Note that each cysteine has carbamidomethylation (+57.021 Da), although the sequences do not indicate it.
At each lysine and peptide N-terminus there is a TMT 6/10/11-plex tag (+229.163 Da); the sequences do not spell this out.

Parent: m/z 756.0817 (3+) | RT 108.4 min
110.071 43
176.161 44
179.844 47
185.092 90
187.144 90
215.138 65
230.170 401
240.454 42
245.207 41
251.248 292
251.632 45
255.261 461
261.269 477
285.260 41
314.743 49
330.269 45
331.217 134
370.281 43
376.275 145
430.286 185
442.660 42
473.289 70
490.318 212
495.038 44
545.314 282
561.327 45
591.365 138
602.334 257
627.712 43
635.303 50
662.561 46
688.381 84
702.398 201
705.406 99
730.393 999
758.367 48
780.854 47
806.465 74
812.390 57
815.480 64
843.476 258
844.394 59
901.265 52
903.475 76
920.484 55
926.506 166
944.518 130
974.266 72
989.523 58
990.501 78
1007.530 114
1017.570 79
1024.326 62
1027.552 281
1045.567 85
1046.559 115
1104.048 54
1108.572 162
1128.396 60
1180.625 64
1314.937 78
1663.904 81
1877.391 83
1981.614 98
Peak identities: {"internal IT-CO": 187.14, "internal IT": 215.14, "whole tag": 230.17, "b1": 331.22, "y1": 376.28, "b2": 430.29, "y2-NH3": 473.29, "y2": 490.32, "b3": 545.31, "y3": 591.37, "b4": 602.33, "y4-NH3": 688.38, "a5": 702.40, "y4": 705.41, "b5": 730.39, "y5": 806.47, "a6": 815.48, "b6": 843.48, "y6-NH3": 903.48, "b7-H2O": 926.51, "b7": 944.52, "y7-H2O": 989.52, "y7-NH3": 990.50, "y7": 1007.53, "a8": 1017.57, "b8-H2O": 1027.55, "b8": 1045.57, "y8": 1108.57}
Putative peptide: TVN(deam)GQITTITSNTNTNK, high, 99%
Calculated mass: 2265.2218 Da | Protein: Hemicentin (MGAL_10B039176, A0A8B6HCL2) | Protein positions: 238-254 | Observed mass: 2265.223 Da

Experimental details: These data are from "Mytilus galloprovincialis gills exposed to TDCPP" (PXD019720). Source species: Mytilus galloprovincialis. The sample: run type: fraction series; material: gills; mixed conditions: control, solvent control (acetone) and TDCPP 10 µg/L at 7 and 28 days; extract: high pH reversed-phase peptide fraction; fraction: fraction 5. Proteolytic enzyme: trypsin. Spectra from LTQ Orbitrap Elite.